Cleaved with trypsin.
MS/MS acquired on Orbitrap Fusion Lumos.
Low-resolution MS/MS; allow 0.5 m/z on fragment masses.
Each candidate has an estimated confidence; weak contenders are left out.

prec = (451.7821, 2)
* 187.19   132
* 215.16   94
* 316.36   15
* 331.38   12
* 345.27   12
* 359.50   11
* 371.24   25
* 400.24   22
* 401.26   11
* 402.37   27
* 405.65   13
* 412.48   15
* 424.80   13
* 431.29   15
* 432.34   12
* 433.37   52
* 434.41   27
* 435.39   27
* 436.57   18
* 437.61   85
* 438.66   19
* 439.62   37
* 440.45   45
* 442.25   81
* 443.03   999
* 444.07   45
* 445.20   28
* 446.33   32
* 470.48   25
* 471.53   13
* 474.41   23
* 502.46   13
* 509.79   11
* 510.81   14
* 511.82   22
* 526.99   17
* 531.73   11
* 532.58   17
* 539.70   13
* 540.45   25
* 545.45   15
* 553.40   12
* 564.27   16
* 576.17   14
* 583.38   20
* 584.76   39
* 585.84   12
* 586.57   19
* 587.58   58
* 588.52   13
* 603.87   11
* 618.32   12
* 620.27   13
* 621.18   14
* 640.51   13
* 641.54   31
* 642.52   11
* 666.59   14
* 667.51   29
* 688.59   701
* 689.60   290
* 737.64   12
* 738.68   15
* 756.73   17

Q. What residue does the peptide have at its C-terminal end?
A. Lysine (K).

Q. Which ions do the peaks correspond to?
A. 474.41 -> y4, 587.58 -> y5, 688.59 -> y6, 215.16 -> b2, 187.19 -> a2, 443.03 -> prec-H2O^2, 588.52 -> y5 13C, 689.60 -> y6 13C

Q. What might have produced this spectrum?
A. TLTLDLVK [high, 95%]